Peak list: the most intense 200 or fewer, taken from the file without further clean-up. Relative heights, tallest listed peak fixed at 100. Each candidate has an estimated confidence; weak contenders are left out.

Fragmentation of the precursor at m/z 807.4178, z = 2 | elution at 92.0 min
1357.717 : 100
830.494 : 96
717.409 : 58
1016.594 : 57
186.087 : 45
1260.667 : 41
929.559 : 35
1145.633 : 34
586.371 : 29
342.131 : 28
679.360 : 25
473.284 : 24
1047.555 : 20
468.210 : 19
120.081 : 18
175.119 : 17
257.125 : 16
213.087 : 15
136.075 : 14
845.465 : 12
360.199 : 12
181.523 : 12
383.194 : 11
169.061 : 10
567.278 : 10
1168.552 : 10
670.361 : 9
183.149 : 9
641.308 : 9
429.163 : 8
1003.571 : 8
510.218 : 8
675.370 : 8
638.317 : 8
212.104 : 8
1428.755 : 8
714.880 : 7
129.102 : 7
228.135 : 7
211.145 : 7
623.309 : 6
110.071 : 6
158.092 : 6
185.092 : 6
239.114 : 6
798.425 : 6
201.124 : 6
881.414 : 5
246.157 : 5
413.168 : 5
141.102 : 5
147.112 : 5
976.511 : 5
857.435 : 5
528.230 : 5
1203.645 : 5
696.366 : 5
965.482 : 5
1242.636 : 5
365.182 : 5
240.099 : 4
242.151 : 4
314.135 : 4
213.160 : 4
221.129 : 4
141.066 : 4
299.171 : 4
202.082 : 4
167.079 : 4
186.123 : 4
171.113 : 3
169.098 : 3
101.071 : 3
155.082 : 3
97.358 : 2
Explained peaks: 175.119 y_1; 246.157 y_2; 360.199 y_3; 473.284 y_4; 586.371 y_5; 717.409 y_6; 830.494 y_7; 929.559 y_8; 1016.594 y_9; 1145.633 y_10; 1260.667 y_11; 1357.717 y_12; 679.360 y_12^2; 1428.755 y_13; 714.880 y_13^2; 186.087 b_2; 257.125 b_3; 670.361 y_12-H2O^2; 169.061 b_2-NH3; 239.114 b_3-H2O; 240.099 b_3-NH3; 158.092 a_2; 141.102 internal-AP-CO; 169.098 internal-AP; 185.092 internal-PD-CO; 213.087 internal-PD; 213.160 internal-VL; 228.135 internal-LN; 299.171 internal-LNA; 342.131 internal-PDE; 413.168 internal-APDE; 429.163 internal-PDES; 528.230 internal-PDESV
Suggested sequence: ANAPDESVLMLLNAR
P(correct): 0.99
Lower-ranked matches: none
Modified residues: none
Chemical formula: C68H116N20O23S
Error: -2.0 ppm
Explained intensity: 71%
Bond coverage: 13 of 14
Protein match: WD domain, G-beta repeat-containing protein (TGME49_315140, A0A125YYT5)
Position in protein: 1232-1246
Organism: Toxoplasma gondii

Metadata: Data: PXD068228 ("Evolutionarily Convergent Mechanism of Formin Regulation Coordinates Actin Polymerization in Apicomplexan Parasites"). The sample originates from Toxoplasma gondii ME49. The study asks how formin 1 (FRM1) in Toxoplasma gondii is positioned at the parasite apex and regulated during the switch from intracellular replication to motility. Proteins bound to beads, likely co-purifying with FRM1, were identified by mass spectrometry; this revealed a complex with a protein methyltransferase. Recorded for this sample: strain: ME49; extract: in-gel tryptic digest. The protease used was trypsin. The instrument was Orbitrap Eclipse.